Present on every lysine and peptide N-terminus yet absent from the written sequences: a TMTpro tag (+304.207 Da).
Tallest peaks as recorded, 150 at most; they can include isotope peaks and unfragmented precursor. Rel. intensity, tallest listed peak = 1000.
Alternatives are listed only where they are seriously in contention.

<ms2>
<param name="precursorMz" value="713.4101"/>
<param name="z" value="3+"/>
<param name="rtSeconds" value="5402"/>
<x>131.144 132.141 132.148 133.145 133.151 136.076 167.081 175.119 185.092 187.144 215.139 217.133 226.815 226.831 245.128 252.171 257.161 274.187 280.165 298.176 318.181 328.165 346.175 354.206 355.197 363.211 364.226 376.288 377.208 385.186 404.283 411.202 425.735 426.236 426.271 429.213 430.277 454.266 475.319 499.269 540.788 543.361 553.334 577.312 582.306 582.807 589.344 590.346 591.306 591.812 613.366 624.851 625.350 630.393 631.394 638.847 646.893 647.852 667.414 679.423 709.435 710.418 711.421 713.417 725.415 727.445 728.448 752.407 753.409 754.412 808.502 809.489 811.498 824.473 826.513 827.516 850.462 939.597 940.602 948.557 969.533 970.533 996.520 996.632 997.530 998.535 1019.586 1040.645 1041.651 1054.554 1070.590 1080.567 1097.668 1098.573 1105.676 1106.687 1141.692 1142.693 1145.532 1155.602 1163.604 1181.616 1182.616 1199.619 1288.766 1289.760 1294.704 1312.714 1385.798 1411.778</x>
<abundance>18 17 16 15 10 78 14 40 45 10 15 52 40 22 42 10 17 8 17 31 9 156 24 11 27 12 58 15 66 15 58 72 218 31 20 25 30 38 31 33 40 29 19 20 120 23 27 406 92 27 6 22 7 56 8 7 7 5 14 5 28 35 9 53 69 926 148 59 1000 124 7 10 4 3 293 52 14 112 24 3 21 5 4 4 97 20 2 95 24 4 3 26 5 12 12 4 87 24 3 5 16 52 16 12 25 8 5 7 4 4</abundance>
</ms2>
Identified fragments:
- y1 +R, 175.119
- y2 +V, 274.187
- y4 +GV, 430.277
- y5 +L, 543.361
- y6 +S, 630.393
- y7 +P, 727.445
- y7²⁺, 364.226
- y8 +V, 826.513
- y9 +L, 939.597
- y10 +T, 1040.645
- y11 +T, 1141.692
- y12 +F, 1288.766
- b1 +V, 404.283
- b2 +A, 475.319
- b3 +D, 590.346
- b4 +Y, 753.409
- b5 +P, 850.462
- b6 +F, 997.530
- b7 +T, 1098.573
- b8 +T, 1199.619
- b9 +L, 1312.714
- b10 +V, 1411.778
- y2-NH3, 257.161
- y6-NH3, 613.366
- y7-H2O, 709.435
- y7-NH3, 710.418
- y8-H2O, 808.502
- y8-NH3, 809.489
- b7-H2O, 1080.567
- b8-H2O, 1181.616
- b9-H2O, 1294.704
- a1, 376.288
- a4, 725.415
- a6, 969.533
- a7, 1070.590
- internal-PS-H2O, 167.081
- internal-PS, 185.092
- internal-TL-CO, 187.144
- internal-TL, 215.139
- internal-PF-CO, 217.133
- internal-PF, 245.128
- internal-PSL-H2O, 280.165
- internal-PSL, 298.176
- internal-PFT-H2O, 328.165
- internal-PFT, 346.175
- internal-PSLG, 355.197
- internal-PSLGV, 454.266
- internal-PSLGVV, 553.334
- imm(Y), 136.076
- tag reporter, 131.144
- tag reporter, 132.141
- tag reporter, 132.148
- tag reporter, 133.145
- tag reporter, 133.151
- y6+i, 631.394
- y7-NH3+i, 711.421
- y7+i, 728.448
- b4+i, 754.412
- y8+i, 827.516
- y9+i, 940.602
- a6+i, 970.533
- b6+i, 998.535
- y10+i, 1041.651
- y11+i, 1142.693
- b8-H2O+i, 1182.616
- y12+i, 1289.760
Peptide: VADYPFTTLVPSLGVVR
Assignment confidence: 99%
Modified residues: only the fixed ones
Theoretical neutral mass: 2137.2108 Da
Error: -1.1 ppm
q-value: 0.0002

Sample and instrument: Proteins were proteolysed with trypsin. MS/MS acquired on Orbitrap Fusion Lumos.